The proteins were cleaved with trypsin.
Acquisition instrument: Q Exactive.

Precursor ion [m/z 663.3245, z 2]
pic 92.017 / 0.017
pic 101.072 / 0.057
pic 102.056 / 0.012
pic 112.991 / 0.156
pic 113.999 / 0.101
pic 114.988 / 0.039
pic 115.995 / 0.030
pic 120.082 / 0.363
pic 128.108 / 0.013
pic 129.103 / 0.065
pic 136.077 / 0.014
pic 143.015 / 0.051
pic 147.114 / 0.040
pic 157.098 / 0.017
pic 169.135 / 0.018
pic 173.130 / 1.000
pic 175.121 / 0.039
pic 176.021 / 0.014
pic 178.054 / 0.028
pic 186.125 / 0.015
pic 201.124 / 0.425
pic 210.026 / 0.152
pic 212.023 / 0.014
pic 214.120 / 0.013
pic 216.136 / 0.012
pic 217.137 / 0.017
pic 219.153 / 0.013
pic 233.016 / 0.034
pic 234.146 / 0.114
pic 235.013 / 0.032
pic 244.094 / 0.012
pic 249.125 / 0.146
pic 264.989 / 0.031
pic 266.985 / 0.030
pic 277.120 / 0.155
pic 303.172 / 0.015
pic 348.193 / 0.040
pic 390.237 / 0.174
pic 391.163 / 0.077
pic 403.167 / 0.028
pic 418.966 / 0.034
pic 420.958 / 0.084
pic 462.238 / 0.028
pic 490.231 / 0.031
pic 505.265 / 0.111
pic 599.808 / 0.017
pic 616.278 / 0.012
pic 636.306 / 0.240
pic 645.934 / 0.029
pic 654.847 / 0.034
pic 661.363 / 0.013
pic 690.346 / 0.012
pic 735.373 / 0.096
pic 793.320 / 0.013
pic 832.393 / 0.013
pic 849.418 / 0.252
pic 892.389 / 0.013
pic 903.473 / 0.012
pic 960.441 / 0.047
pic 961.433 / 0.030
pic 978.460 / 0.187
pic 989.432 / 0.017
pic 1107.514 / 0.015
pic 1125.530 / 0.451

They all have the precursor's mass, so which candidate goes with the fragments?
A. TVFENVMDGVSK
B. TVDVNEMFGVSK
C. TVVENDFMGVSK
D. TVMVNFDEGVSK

A fits best. Per candidate, the matched b and y ions number 12 for A, 5 for B, 5 for C and 5 for D.

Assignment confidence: 99%
Ion assignments: {"147.114": "y1", "234.146": "y2", "390.237": "y4", "505.265": "y5", "636.306": "y6", "735.373": "y7", "849.418": "y8", "978.460": "y9", "1125.530": "y10", "201.124": "b2", "348.193": "b3", "690.346": "b6", "129.103": "y1-H2O", "216.136": "y2-H2O", "832.393": "y8-NH3", "960.441": "y9-H2O", "961.433": "y9-NH3", "1107.514": "y10-H2O", "173.130": "a2", "157.098": "GV internal", "186.125": "NV-CO internal", "214.120": "NV internal", "244.094": "EN internal", "249.125": "FE-CO internal", "277.120": "FE internal", "391.163": "FEN internal", "403.167": "VMDG internal", "490.231": "VFEN internal", "102.056": "imm(E)", "120.082": "imm(F)"}